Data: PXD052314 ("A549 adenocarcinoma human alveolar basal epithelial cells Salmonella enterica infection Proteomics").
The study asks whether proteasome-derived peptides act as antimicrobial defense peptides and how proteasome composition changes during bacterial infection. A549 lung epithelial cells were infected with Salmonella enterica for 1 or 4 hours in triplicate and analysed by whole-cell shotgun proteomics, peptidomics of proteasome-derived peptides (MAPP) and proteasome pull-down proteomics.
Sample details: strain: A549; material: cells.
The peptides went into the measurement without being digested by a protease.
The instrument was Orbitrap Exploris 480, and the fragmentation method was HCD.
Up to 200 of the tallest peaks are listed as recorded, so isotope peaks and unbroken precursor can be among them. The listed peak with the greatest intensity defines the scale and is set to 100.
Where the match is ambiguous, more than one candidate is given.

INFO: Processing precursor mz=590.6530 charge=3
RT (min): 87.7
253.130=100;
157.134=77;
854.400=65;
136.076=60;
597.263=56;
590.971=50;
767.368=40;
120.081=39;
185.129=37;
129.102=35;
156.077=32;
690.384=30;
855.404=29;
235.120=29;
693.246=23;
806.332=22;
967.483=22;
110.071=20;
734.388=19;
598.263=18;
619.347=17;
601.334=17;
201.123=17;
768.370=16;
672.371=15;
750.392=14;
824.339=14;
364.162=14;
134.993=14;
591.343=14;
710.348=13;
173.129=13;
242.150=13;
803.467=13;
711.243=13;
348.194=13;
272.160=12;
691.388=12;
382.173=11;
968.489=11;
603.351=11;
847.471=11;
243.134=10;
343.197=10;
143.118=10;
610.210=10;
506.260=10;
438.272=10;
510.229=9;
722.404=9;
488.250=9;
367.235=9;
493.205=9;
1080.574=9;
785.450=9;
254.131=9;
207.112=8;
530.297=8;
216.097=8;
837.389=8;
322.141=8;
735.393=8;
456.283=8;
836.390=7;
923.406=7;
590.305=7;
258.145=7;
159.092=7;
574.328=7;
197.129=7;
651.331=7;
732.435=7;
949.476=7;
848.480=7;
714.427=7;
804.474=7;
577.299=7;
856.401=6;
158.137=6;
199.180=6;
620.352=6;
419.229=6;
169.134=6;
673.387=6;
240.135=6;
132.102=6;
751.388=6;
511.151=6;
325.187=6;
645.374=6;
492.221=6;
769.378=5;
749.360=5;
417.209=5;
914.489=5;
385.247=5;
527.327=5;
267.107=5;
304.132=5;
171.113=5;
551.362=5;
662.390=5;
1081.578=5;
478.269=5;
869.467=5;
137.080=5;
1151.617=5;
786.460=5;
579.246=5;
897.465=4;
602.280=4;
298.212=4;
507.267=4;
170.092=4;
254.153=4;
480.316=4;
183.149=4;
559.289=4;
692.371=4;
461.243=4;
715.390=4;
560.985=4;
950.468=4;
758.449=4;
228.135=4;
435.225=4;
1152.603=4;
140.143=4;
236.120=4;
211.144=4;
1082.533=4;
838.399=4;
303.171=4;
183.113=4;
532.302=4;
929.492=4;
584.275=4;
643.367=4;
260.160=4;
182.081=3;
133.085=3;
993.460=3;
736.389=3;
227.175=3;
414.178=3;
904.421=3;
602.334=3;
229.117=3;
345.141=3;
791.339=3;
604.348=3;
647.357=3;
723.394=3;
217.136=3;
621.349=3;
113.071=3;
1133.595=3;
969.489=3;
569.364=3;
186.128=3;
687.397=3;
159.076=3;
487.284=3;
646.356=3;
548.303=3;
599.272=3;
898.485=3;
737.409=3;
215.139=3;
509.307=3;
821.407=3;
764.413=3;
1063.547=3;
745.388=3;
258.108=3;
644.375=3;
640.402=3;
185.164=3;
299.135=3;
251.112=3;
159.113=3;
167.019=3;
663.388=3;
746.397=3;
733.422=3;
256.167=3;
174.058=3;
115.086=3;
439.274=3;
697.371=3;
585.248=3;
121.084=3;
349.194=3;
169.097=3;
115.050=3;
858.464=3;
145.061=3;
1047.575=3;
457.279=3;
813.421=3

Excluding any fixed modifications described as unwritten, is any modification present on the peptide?
No modification to report.

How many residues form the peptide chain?
Residues: 17.

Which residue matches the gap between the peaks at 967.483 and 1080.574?
That is a gap of 113.091, so it matches leucine or isoleucine (L/I) (residue mass 113.084).

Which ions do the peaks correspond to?
156.08 -> y1, 253.13 -> y2, 382.17 -> y3, 510.23 -> y4, 597.26 -> y5, 299.14 -> y5++, 710.35 -> y6, 767.37 -> y7, 854.40 -> y8, 967.48 -> y9, 1080.57 -> y10, 1151.62 -> y11, 185.13 -> b2, 348.19 -> b3, 419.23 -> b4, 506.26 -> b5, 619.35 -> b6, 690.38 -> b7, 803.47 -> b8, 235.12 -> y2-H2O, 364.16 -> y3-H2O, 492.22 -> y4-H2O, 493.21 -> y4-NH3, 749.36 -> y7-H2O, 836.39 -> y8-H2O, 949.48 -> y9-H2O, 1063.55 -> y10-NH3, 1133.60 -> y11-H2O, 488.25 -> b5-H2O, 601.33 -> b6-H2O, 672.37 -> b7-H2O, 785.45 -> b8-H2O, 157.13 -> a2, 478.27 -> a5, 662.39 -> a7, 143.12 -> int(GL-CO), 145.06 -> int(SG), 159.08 -> int(AS), 171.11 -> int(GL), 173.13 -> int(SL-CO), 183.11 -> int(SL-H2O), 199.18 -> int(LL-CO), 201.12 -> int(SL), 216.10 -> int(SQ), 227.18 -> int(LL), 240.14 -> int(LSG-H2O), 258.11 -> int(QE), 258.15 -> int(LSG), 272.16 -> int(ASL), 298.21 -> int(LAL), 304.13 -> int(YAS-H2O), 322.14 -> int(YAS), 343.20 -> int(ASLA), 345.14 -> int(SQE), 385.25 -> int(SLAL), 435.23 -> int(LYAS), 110.07 -> imm(H), 136.08 -> imm(Y), 137.08 -> imm(Y) isotope, 158.14 -> a2 isotope, 236.12 -> y2-H2O isotope, 254.13 -> y2 isotope, 349.19 -> b3 isotope, 507.27 -> b5 isotope, 598.26 -> y5 isotope, 599.27 -> y5 2nd isotope, 602.33 -> b6-H2O isotope, 620.35 -> b6 isotope, 663.39 -> a7 isotope, 691.39 -> b7 isotope, 768.37 -> y7 isotope, 769.38 -> y7 2nd isotope, 786.46 -> b8-H2O isotope, 804.47 -> b8 isotope, 855.40 -> y8 isotope, 856.40 -> y8 2nd isotope, 968.49 -> y9 isotope, 969.49 -> y9 2nd isotope, 1081.58 -> y10 isotope

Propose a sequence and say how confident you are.
ALYASLALLSGLSQEPH
Confidence in the match: 99%

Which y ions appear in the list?
y1, y2, y3, y4, y5, y6, y7, y8, y9, y10 and y11.

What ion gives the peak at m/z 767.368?
The signal at m/z 767.368 corresponds to y7, namely the last 7 residues (GLSQEPH), charge 1+.

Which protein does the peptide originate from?
Gasdermin-D (GSDMD, P57764, Homo sapiens), residues 468 to 484.